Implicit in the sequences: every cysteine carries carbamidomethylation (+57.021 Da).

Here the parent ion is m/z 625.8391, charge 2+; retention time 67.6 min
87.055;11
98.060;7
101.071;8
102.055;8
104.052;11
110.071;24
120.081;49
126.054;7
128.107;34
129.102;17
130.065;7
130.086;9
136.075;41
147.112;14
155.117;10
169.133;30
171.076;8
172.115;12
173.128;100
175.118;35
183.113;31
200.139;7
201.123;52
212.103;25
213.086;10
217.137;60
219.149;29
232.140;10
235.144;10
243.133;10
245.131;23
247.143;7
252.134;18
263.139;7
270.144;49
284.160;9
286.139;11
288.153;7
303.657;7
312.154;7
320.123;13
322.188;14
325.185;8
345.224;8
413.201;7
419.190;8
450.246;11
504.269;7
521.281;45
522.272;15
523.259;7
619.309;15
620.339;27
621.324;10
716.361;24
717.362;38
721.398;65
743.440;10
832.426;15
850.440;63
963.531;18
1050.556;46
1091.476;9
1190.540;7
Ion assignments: y1 (175.118); y2 (322.188); y3 (450.246); y4 (521.281); y6 (721.398); y7 (850.440); y8 (963.531); y9 (1050.556); b2 (201.123); b3 (288.153); y7-18 (832.426); b2-18 (183.113); b3-18 (270.144); a2 (173.128); internal-LE (243.133); immonium Q (101.071); immonium E (102.055); immonium F (120.081)
ID: VTSLETVAQFR
Confidence in the match: high
Also possible: n/a
Monoisotopic mass: 1249.6667 Da | Mass error: -2.4 ppm | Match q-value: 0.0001 | Measured neutral mass: 1249.664 Da

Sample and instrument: Organisms in this study: Caenorhabditis elegans and Homo sapiens. Peptides were produced with trypsin as the protease. Precursors were fragmented using HCD; instrument: Q Exactive HF.